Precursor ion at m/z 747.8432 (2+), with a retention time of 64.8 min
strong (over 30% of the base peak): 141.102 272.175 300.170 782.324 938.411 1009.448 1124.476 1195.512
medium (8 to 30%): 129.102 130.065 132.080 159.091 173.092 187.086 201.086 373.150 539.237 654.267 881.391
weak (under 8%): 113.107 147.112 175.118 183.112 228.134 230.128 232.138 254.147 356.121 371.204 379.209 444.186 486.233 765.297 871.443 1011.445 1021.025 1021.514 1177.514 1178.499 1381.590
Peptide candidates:
  LWADAGVQDC[Carbamidomethyl]FGR: almost certain, 99%
Chemical formula: C65H95N19O20S | Calculated monoisotopic mass: 1493.6721 Da | Explained intensity: 73% | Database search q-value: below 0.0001
Annotation: 159.091 is W immonium | 175.118 is y1 | 228.134 is VQ internal | 232.138 is y2 | 272.175 is a2 | 300.170 is b2 | 371.204 is b3 | 373.150 is WAD internal | 379.209 is y3 | 444.186 is WADA internal | 486.233 is b4 | 539.237 is y4 | 654.267 is y5 | 765.297 is y6-NH3 | 782.324 is y6 | 881.391 is y7 | 938.411 is y8 | 1009.448 is y9 | 1124.476 is y10 | 1195.512 is y11 | 1381.590 is y12

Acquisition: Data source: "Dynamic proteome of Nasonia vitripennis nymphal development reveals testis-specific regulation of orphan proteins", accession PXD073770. The sample was obtained from Nasonia vitripennis. The peptides result from digestion with trypsin. Data were collected on Q Exactive HF.